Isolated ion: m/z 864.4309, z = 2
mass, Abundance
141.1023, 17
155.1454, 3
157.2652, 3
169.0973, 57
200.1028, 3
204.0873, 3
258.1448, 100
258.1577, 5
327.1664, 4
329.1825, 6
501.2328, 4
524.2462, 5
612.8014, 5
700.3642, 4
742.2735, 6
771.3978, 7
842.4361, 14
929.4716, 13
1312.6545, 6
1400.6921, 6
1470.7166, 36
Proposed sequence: ADKADKAAASGPASASAPAA [90%]
Modifications: none
Chemical formula: C71H118N22O28
Theoretical neutral mass: 1726.8486 Da
Share of listed intensity explained: 89%
Cleavages seen: 8 of 19
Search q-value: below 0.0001
Protein's organism: Mus musculus
Measured neutral mass: 1726.847 Da
Order not shown by the fragments: A1-D5, K6-A7, G11-A15, P18-A20
Ion assignments: 258.1448 y3, 329.1825 y4, 501.2328 b5, 700.3642 b7, 771.3978 b8, 842.4361 b9, 929.4716 b10, 1312.6545 b15, 1470.7166 b17, 612.8014 b14-NH3++, 141.1023 int PA-CO, 169.0973 int PA, 327.1664 int PASA

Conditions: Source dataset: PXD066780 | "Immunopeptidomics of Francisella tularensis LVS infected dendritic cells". The peptides were analyzed without enzymatic digestion. The measurements were made on Q Exactive.